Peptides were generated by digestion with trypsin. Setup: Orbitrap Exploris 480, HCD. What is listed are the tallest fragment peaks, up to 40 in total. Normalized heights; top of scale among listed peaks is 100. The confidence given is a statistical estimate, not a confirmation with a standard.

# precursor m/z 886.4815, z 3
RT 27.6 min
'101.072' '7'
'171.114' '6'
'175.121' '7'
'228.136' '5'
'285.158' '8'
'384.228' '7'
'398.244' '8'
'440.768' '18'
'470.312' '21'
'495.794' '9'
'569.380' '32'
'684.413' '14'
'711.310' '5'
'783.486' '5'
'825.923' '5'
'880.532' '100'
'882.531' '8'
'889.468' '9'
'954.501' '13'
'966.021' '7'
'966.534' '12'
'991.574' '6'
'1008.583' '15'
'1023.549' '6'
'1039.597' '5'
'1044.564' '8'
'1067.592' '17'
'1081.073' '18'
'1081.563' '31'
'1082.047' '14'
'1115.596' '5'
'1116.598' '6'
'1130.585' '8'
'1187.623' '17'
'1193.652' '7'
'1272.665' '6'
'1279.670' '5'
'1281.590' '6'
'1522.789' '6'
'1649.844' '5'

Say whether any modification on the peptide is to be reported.
No, there is none to report.

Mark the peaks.
175.121 y1 | 470.312 y4 | 569.380 y5 | 684.413 y6 | 783.486 y7 | 880.532 y8 | 440.768 y8²⁺ | 1008.583 y9 | 1193.652 y11 | 966.021 y18²⁺ | 1023.549 y19²⁺ | 1081.073 y20²⁺ | 1130.585 y21²⁺ | 1187.623 y22²⁺ | 1272.665 y24²⁺ | 171.114 b2 | 398.244 b4 | 954.501 b9 | 1067.592 b10 | 1279.670 b12 | 1649.844 b16 | 889.468 b17²⁺ | 991.574 y9-NH3 | 495.794 y9-H2O²⁺ | 1039.597 a10 | 228.136 internal IN | 285.158 internal GIN | 384.228 internal GINV | 101.072 Imm-Q

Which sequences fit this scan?
IGINVDDARIPDNAGQQPVDVPVVR - near certain, 99%